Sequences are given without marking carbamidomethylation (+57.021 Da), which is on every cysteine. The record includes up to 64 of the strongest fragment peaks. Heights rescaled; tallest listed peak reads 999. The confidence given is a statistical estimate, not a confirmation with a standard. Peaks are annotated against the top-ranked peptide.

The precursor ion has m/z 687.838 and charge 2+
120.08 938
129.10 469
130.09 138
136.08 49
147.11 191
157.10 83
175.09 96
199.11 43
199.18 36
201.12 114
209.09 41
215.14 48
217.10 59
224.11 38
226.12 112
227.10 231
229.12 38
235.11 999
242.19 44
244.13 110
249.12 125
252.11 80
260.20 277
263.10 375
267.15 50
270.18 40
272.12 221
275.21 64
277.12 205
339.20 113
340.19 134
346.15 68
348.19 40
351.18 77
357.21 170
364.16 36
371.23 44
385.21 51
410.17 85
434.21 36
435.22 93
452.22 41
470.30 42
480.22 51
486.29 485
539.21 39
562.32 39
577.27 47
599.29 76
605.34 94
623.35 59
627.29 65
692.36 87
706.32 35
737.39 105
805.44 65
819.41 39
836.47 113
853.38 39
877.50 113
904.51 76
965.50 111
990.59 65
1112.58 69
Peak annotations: y1 = 147.11 | y2 = 260.20 | y4 = 486.29 | y5 = 623.35 | y6 = 737.39 | y7 = 836.47 | y8 = 965.50 | y9 = 1112.58 | b2 = 263.10 | b3 = 410.17 | b4 = 539.21 | y1-18 = 129.10 | y1-17 = 130.09 | y2-18 = 242.19 | y3-18 = 371.23 | y5-18 = 605.34 | a2 = 235.11 | internal-PE-28 = 199.11 | internal-EV-28 = 201.12 | internal-PE-18 = 209.09 | internal-NH-28 = 224.11 | internal-PE = 227.10 | internal-EV = 229.12 | internal-FE-28 = 249.12 | internal-NH = 252.11 | internal-FE = 277.12 | internal-PEI = 340.19 | internal-HPE-18 = 346.15 | internal-VNH = 351.18 | internal-HPE = 364.16 | internal-EVNH = 480.22 | F immonium = 120.08
Best candidate: DFFEVNHPEIK [firm]
Theoretical neutral mass: 1373.6616 Da
Explained intensity: 72%
From protein: cysteine-S-conjugate beta-lyase (TDE_1669, Q73M41)
Protein's organism: Treponema denticola
Residues the ladder does not order: D1-F2, P8-E9
Likely interfering peptide: GVDIITTITADKK, 2+, precursor 687.90. Ions: b2 = 157.10 | b3 = 272.12 | y2 = 275.21 | b4 = 385.21 | y5 = 562.32 | y8 = 877.50 | y9 = 990.59

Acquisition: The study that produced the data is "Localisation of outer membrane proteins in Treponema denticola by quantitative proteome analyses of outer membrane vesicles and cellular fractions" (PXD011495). The origin of the sample is Treponema denticola ATCC 35405. Label-free proteomics of Treponema denticola outer membrane vesicles and cellular fractions to localise outer membrane proteins and lipoproteins. Whole cell samples are compared with other fractions across replicates. Sample conditions: strain: ATCC 35405. enzyme=trypsin. Acquisition was done on Q Exactive.